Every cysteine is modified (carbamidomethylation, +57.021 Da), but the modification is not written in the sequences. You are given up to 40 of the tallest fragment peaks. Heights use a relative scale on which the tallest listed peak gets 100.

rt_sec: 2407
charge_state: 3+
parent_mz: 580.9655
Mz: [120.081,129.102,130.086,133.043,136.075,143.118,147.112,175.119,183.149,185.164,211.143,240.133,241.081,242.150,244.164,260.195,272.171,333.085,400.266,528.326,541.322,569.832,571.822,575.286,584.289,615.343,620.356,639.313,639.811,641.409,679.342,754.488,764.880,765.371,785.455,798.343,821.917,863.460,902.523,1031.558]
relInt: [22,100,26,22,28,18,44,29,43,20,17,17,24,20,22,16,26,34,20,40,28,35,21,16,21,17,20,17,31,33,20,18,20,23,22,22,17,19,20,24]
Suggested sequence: QEEDTGPTELLQKPR (99%)
Mods: none; Theoretical neutral mass: 1739.8690 Da; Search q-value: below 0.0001; Protein: ATP-binding cassette sub-family F member 1 (A0A7M7PZ73); Protein positions: 367-381; Taxon: Nasonia vitripennis; Neutral mass: 1739.875 Da; Residues whose order the peaks leave open: Q1-D4, P7-E9
Labelled peaks:
175.12,y1
241.08,b2-NH3
272.17,y2
400.27,y3
528.33,y4
541.32,y9 2+
569.83,y10 2+
575.29,precursor-NH3 3+
620.36,y11 2+
641.41,y5
754.49,y6

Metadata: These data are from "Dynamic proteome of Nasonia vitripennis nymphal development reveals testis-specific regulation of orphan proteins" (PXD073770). Sample organism: Nasonia vitripennis. enzyme=trypsin. Acquisition instrument: Q Exactive HF.